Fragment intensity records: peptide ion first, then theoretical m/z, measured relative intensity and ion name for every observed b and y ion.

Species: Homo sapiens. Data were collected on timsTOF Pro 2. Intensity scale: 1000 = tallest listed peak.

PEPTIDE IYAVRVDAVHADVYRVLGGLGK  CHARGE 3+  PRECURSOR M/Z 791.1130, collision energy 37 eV
  pk 562.814 1000 = b10^2+
  pk 317.218 886 = y3
  pk 777.941 886 = y15^2+
  pk 624.359 789 = y12^2+
  pk 999.550 783 = b18^2+
  pk 431.261 741 = y5
  pk 692.888 681 = y13^2+
  pk 705.380 645 = b13^2+
  pk 531.327 626 = y10^2+
  pk 971.039 578 = b17^2+
  pk 1247.711 548 = y12
  pk 374.240 518 = y4
  pk 1084.602 506 = b20^2+
  pk 987.562 494 = b9
  pk 1048.092 488 = y20^2+
  pk 1113.113 470 = b21^2+
  pk 888.494 404 = b8
  pk 799.515 374 = y8
  pk 655.846 367 = b12^2+
  pk 817.457 331 = b7
  pk 962.578 301 = y9
  pk 1124.621 259 = b10
  pk 1176.674 217 = y11
  pk 598.333 199 = b11^2+

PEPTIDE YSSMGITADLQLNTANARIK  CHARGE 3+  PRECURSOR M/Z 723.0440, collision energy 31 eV
  pk 959.015 1000 = y18^2+
  pk 849.979 443 = y16^2+
  pk 915.499 416 = y17^2+
  pk 251.103 320 = b2
  pk 469.175 225 = b4
  pk 338.135 180 = b3

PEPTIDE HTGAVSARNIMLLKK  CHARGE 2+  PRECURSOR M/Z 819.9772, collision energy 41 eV
  pk 388.292 1000 = y3
  pk 1138.579 922 = b11
  pk 275.208 896 = y2
  pk 1173.714 635 = y10
  pk 553.273 565 = b6
  pk 894.454 513 = b9
  pk 501.376 400 = y4
  pk 1251.663 226 = b12
  pk 1364.747 87 = b13

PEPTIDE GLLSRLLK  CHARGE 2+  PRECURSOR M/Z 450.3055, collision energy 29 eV
  pk 616.414 1000 = y5
  pk 529.382 834 = y4
  pk 729.498 661 = y6
  pk 371.229 420 = b4
  pk 842.582 300 = y7
  pk 640.414 228 = b6
  pk 284.197 212 = b3
  pk 753.498 78 = b7

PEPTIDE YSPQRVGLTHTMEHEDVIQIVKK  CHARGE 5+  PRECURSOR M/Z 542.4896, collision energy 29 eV
  pk 364.755 1000 = y6^2+
  pk 734.895 949 = y12^2+
  pk 374.276 941 = y3
  pk 604.854 810 = y10^2+
  pk 275.208 752 = y2
  pk 251.103 715 = b2
  pk 942.598 686 = y8
  pk 1002.537 649 = b9
  pk 669.375 635 = y11^2+
  pk 728.503 569 = y6
  pk 785.419 562 = y13^2+
  pk 620.825 533 = b11^2+
  pk 487.360 394 = y4
  pk 615.419 314 = y5

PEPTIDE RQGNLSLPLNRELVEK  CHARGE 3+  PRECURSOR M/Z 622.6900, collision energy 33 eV
  pk 569.315 1000 = b5
  pk 795.957 910 = b14^2+
  pk 860.479 655 = b15^2+
  pk 456.231 640 = b4
  pk 773.452 610 = y6
  pk 1097.631 545 = y9
  pk 549.319 490 = y9^2+
  pk 276.155 465 = y2
  pk 375.224 465 = y3
  pk 887.495 445 = y7
  pk 656.347 435 = b6
  pk 746.423 435 = b13^2+
  pk 488.308 405 = y4
  pk 979.568 375 = b9
  pk 1000.579 220 = y8
  pk 769.432 205 = b7
  pk 689.881 70 = b12^2+
  pk 617.350 55 = y5

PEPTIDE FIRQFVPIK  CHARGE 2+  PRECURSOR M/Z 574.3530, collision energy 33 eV
  pk 357.250 1000 = y3
  pk 791.456 881 = b6
  pk 692.388 597 = b5
  pk 1001.593 488 = b8
  pk 417.261 270 = b3
  pk 603.386 210 = y5
  pk 456.318 189 = y4
  pk 260.197 110 = y2
  pk 888.509 110 = b7
  pk 731.445 96 = y6
  pk 887.546 93 = y7
  pk 1000.630 40 = y8
  pk 545.319 25 = b4

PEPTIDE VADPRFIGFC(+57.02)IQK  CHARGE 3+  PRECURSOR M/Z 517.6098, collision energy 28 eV
  pk 633.345 1000 = y10^2+
  pk 726.377 361 = y12^2+
  pk 695.354 247 = y5
  pk 690.858 219 = y11^2+
  pk 548.286 215 = y4
  pk 286.140 208 = b3
  pk 275.171 163 = y2
  pk 856.468 151 = b8
  pk 752.376 140 = y6
  pk 584.818 137 = y9^2+
  pk 388.255 133 = y3
  pk 1003.536 119 = b9